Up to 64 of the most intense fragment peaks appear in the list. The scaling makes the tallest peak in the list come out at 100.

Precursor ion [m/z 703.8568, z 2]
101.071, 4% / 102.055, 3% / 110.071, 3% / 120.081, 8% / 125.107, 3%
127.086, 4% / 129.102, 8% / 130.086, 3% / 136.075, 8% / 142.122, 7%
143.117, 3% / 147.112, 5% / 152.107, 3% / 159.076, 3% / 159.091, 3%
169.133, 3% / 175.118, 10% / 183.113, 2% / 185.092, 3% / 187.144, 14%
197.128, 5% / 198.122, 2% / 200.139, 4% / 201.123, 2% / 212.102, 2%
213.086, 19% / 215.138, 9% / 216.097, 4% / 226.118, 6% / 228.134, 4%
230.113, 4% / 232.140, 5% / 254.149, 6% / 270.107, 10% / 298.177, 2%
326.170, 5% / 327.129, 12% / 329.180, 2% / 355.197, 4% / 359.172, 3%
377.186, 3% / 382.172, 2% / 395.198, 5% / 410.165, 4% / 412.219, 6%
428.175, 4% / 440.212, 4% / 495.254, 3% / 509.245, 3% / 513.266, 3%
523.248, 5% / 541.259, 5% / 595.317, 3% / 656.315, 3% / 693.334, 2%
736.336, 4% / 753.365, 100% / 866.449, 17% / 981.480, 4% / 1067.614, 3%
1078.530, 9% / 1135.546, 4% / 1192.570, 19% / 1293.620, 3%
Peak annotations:
120.081 imm(F)
136.075 imm(Y)
159.076 int TG
175.118 y(1)
185.092 int PD-CO
187.144 a(2)
197.128 b(2)-H2O
212.102 int GGP
213.086 int PD
215.138 b(2)
216.097 int TGG
232.140 y(2)
254.149 b(3)-H2O
270.107 int GPD
326.170 int PDI
327.129 int GGPD
329.180 b(4)
359.172 int PFN
377.186 y(6)^2
395.198 y(3)
509.245 y(4)
513.266 a(6)
523.248 b(6)-H2O
541.259 b(6)
656.315 y(5)
736.336 y(6)-NH3
753.365 y(6)
866.449 y(7)
981.480 y(8)
1078.530 y(9)
1135.546 y(10)
1192.570 y(11)
1293.620 y(12)
Call: LTGGPDIPFNYGR, firm, 99%
PTMs: none; Chemical formula: C64H95N17O19; Calculated monoisotopic mass: 1405.6990 Da; Bonds covered: 12 of 12; Source protein: Plant heme peroxidase family profile domain-containing protein (PTTT1_LOCUS8944, A0A8J9S1J7); Neutral mass: 1405.699 Da; Order not shown by the fragments: none

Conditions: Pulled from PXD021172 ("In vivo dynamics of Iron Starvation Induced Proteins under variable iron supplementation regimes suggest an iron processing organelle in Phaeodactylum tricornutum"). The sample was obtained from Phaeodactylum tricornutum. The enzyme used for digestion was trypsin. Measurements were performed with Q Exactive Plus as the instrument.